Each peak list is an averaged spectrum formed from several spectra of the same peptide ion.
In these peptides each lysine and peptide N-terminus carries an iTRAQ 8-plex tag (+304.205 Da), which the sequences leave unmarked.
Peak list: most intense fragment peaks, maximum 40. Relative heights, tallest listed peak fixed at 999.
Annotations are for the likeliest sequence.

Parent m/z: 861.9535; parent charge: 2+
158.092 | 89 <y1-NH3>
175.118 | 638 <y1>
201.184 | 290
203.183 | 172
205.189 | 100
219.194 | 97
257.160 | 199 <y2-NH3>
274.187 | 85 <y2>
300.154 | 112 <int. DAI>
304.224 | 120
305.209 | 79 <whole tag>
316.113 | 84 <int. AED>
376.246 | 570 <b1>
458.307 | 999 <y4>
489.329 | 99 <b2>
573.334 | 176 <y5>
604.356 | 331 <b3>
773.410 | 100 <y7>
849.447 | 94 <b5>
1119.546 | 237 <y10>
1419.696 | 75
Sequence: ALDMNTAEDAIVR (very high, 99%)
Chemical formula: C65[13C]7H123N20[15N]O25S | Theoretical neutral mass: 1721.8925 Da | Share of listed intensity explained: 82%

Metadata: The biological material was derived from Arabidopsis thaliana. Fragmentation type: HCD.